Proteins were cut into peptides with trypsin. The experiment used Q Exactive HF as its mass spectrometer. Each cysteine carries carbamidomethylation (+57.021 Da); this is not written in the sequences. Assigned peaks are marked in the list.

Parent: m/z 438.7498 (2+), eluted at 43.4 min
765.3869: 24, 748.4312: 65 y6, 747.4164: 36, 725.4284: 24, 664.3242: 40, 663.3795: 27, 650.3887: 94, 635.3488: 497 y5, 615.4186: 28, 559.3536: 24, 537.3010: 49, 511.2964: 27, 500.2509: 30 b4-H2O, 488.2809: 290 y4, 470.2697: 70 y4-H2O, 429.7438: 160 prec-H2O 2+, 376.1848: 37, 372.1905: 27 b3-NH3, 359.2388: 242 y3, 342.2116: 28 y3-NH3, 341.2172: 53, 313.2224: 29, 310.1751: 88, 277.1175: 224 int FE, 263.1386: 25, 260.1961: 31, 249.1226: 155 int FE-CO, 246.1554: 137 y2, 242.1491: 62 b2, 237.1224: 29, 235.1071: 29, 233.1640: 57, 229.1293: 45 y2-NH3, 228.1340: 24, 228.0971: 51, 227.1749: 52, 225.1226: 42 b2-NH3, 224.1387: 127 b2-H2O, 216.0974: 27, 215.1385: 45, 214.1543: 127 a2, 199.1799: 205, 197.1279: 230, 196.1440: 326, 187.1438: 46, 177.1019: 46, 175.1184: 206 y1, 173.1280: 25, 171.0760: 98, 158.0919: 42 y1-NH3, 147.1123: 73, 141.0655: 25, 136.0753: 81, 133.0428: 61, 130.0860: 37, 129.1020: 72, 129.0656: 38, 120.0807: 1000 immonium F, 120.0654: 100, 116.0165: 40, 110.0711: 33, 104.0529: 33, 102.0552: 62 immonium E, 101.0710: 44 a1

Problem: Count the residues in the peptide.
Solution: 7 residues in total.

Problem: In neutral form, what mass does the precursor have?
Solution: (m/z − 1.00728) × 2 = 875.485 Da.

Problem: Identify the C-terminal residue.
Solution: Arginine, i.e. R.

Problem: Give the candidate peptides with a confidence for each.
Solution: QLFEIAR
How sure: 0.99

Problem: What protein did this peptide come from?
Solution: vesicle-fusing ATPase (LOC116298552, A0A6P8I6G7, Actinia tenebrosa), residues 215 to 221.

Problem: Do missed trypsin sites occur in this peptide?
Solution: There are none.

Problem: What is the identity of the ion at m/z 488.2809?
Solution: m/z 488.2809 is assigned as y4, that is, the last 4 residues (EIAR), charge 1+.